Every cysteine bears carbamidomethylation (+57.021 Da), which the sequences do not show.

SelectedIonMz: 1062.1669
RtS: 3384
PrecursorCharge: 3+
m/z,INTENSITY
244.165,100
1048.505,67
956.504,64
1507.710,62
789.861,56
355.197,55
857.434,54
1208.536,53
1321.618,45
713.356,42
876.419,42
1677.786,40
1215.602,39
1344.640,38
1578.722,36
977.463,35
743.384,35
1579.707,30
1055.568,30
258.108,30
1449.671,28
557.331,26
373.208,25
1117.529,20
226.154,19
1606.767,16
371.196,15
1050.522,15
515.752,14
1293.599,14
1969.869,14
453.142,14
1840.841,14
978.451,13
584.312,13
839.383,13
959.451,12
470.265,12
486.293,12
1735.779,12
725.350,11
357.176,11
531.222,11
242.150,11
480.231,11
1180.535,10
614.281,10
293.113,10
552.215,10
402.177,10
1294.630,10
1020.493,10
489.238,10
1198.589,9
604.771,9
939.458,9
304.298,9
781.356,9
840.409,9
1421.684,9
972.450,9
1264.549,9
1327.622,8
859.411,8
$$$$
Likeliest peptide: RVDVNEYTACLQEVYECVVNGEALEPK [99%]
Molecular formula: C136H214N36O48S2
Calculated monoisotopic mass: 3183.4853 Da
Share of listed intensity explained: 86%
Cleavages seen: 21 of 26
From protein: DNA helicase (TGGT1_219700, S7V296)
Location: 366-392
Neutral mass: 3183.479 Da
Labelled peaks: 226.154 = y2-H2O+ | 242.150 = internal LQ | 244.165 = y2+ | 258.108 = internal QE | 293.113 = internal EY | 355.197 = y3-H2O+ | 357.176 = b6++ | 373.208 = y3+ | 402.177 = internal CLQ | 453.142 = internal YEC | 470.265 = b4+ | 480.231 = b8-H2O++ | 486.293 = y4+ | 489.238 = b8++ | 515.752 = b9-H2O++ | 531.222 = internal CLQE | 552.215 = internal VYEC | 557.331 = y5+ | 584.312 = b5+ | 604.771 = b10++ | 713.356 = b6+ | 725.350 = b12++ | 743.384 = y7+ | 781.356 = b13-NH3++ | 789.861 = b13++ | 840.409 = y8-NH3+ | 857.434 = y8+ | 876.419 = b7+ | 956.504 = y9+ | 959.451 = b8-H2O+ | 977.463 = b8+ | 1048.505 = b9+ | 1055.568 = y10+ | 1180.535 = a10+ | 1198.589 = y11-NH3+ | 1208.536 = b10+ | 1215.602 = y11+ | 1321.618 = b11+ | 1327.622 = y12-NH3+ | 1344.640 = y12+ | 1421.684 = a12+ | 1449.671 = b12+ | 1507.710 = y13+ | 1578.722 = b13+ | 1606.767 = y14+ | 1677.786 = b14+ | 1840.841 = b15+ | 1969.869 = b16+

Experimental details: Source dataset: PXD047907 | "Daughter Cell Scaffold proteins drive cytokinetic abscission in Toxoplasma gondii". The sample originates from Toxoplasma gondii GT1. Recorded for this sample: material: tachyzoites. Protease: trypsin. Analysis was carried out on Q Exactive.